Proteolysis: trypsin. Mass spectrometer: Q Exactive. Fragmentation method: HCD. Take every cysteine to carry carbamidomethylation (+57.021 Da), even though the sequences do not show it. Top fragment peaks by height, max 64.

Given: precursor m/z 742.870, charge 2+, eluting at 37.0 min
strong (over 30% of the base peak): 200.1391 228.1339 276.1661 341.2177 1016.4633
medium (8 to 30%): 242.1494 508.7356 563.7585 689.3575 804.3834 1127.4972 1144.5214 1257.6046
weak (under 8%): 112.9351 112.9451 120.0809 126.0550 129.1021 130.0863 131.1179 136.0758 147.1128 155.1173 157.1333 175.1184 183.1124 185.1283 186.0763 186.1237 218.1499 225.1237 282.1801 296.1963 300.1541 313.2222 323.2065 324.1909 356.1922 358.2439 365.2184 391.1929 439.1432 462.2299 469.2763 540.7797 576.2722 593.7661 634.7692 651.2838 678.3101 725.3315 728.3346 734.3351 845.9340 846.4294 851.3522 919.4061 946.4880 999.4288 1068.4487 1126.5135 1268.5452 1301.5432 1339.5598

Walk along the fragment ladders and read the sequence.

Precursor m/z 742.870, charge 2+, neutral mass 1483.725 Da.

Stepping through the y ions from the C-terminus, beginning from water plus a proton (19.018):
y1 175.1184: +156.1006 = R
y2 276.1661: +101.0477 = T
y3 391.1929: +115.0268 = D
y4 462.2299: +71.0370 = A
y5 576.2722: +114.0423 = N
y6 689.3575: +113.0853 = L/I
y7 804.3834: +115.0259 = D
y8 919.4061: +115.0227 = D
y9 1016.4633: +97.0572 = P
y10 1144.5214: +128.0581 = Q
y11 1257.6046: +113.0832 = L/I
Spacing between the final y ion and MH+: 227.13 = perhaps A + R, or L/I + N, or Q + V (order unknown)

From a start of one proton (1.007), the b ions read from the N-terminal end:
b2 228.1339: +227.1266 = perhaps A + R, or L/I + N, or Q + V (order unknown)
b3 341.2177: +113.0838 = L/I
b4 469.2763: +128.0586 = Q

The steps fix <gap 227.1266>LQPDDLNADTR, where a mass stands for residues that they leave open. Leu and Ile weigh the same, so both are written L.

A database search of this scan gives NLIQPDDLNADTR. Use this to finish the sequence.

- NL: calculated 227.127, observed 227.1266
Peptide mass: 1483.727 Da (calculated).

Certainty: almost certain, 99%
Marked peaks:
| m/z | ion |
|---|---|
| 175.1184 | y1 |
| 276.1661 | y2 |
| 391.1929 | y3 |
| 462.2299 | y4 |
| 576.2722 | y5 |
| 689.3575 | y6 |
| 804.3834 | y7 |
| 919.4061 | y8 |
| 1016.4633 | y9 |
| 508.7356 | y9++ |
| 1144.5214 | y10 |
| 1257.6046 | y11 |
| 228.1339 | b2 |
| 341.2177 | b3 |
| 469.2763 | b4 |
| 999.4288 | y9-NH3 |
| 1126.5135 | y10-H2O |
| 1127.4972 | y10-NH3 |
| 563.7585 | y10-H2O++ |
| 323.2065 | b3-H2O |
| 324.1909 | b3-NH3 |
| 200.1391 | a2 |
| 313.2222 | a3 |
| 242.1494 | int. IQ |